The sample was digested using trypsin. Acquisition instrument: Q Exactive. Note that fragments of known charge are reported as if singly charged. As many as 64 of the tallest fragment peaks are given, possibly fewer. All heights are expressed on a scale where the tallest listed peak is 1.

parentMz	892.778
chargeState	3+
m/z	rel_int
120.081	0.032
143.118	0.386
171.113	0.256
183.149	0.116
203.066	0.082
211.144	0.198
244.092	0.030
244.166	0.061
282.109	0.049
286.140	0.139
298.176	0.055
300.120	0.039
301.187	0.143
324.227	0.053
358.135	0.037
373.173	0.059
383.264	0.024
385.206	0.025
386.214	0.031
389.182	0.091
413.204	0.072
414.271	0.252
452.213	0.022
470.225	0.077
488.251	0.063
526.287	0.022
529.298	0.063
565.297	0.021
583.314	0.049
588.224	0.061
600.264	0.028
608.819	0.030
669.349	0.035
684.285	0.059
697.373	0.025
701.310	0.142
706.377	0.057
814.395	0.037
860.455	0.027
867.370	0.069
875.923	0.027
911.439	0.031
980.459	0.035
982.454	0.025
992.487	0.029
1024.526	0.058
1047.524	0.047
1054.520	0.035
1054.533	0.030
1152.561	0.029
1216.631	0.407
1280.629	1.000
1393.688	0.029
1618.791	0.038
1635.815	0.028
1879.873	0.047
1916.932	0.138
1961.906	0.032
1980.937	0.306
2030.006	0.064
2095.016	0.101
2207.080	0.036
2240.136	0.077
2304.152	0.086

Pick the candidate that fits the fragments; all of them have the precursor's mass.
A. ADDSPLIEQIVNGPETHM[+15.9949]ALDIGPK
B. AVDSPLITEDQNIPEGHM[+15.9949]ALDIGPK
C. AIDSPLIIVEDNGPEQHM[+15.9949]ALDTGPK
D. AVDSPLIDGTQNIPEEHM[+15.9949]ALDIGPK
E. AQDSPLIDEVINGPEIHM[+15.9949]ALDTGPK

B, AVDSPLITEDQNIPEGHM[+15.9949]ALDIGPK. Matched b and y fragment ions: 6 for A, 20 for B, 2 for C, 16 for D and 2 for E.

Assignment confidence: almost certain, 99%
Peak identities: [(1280.629, "y(12)"), (1216.631, "y(12)-CH4SO"), (143.118, "a(2)"), (1980.937, "y(18)"), (171.113, "b(2)"), (414.271, "y(4)"), (211.144, "PL internal"), (301.187, "y(3)"), (286.140, "b(3)"), (1916.932, "y(18)-CH4SO"), (183.149, "PL-CO internal"), (2304.152, "y(21)"), (203.066, "DS internal"), (470.225, "b(5)"), (413.204, "DSPL internal"), (2030.006, "y(19)-CH4SO"), (529.298, "y(5)"), (244.166, "y(2)"), (373.173, "b(4)"), (298.176, "SPL internal"), (324.227, "PLI internal"), (583.314, "b(6)"), (282.109, "DSP-H2O internal"), (1879.873, "y(17)"), (1047.524, "y(19)^2"), (300.120, "DSP internal"), (1618.791, "y(15)-NH3"), (358.135, "DQN internal"), (2207.080, "y(20)"), (669.349, "PLITED internal"), (244.092, "DQ internal"), (1054.533, "y(10)"), (1635.815, "y(15)"), (860.455, "y(8)"), (875.923, "y(16)^2"), (982.454, "b(18)^2"), (452.213, "b(5)-H2O"), (565.297, "b(6)-H2O")]